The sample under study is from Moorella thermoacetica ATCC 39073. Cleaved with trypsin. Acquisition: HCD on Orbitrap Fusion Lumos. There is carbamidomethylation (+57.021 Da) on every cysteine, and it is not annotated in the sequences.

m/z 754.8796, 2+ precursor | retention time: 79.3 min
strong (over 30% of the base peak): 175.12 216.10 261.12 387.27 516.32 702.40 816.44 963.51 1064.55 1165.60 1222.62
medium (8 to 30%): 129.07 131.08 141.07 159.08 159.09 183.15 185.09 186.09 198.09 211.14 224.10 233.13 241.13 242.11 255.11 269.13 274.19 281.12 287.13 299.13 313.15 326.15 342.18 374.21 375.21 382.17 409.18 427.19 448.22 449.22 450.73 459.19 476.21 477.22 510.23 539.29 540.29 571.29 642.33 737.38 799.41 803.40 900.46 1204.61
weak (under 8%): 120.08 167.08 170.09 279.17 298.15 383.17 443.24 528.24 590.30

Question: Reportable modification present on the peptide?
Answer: No, there is none to report.

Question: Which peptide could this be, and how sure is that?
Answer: AGGTGTTFNWELVR (confidence 99%)

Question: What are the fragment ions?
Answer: 120.08 is Imm-F | 129.07 is b(2)+ | 131.08 is internal GT-CO | 141.07 is internal GT-H2O | 159.08 is internal GT | 159.09 is Imm-W | 175.12 is y(1)+ | 186.09 is b(3)+ | 198.09 is internal GGT-H2O | 216.10 is internal GGT | 269.13 is b(4)-H2O+ | 274.19 is y(2)+ | 287.13 is b(4)+ | 326.15 is b(5)-H2O+ | 387.27 is y(3)+ | 427.19 is b(6)-H2O+ | 516.32 is y(4)+ | 528.24 is b(7)-H2O+ | 702.40 is y(5)+ | 799.41 is y(6)-NH3+ | 816.44 is y(6)+ | 963.51 is y(7)+ | 1064.55 is y(8)+ | 1165.60 is y(9)+ | 1204.61 is y(10)-H2O+ | 1222.62 is y(10)+

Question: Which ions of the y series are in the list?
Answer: y1, y2, y3, y4, y5, y6, y7, y8, y9 and y10.

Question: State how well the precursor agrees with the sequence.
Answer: The calculated value is m/z 754.8782, and the resulting error is +1.8 ppm.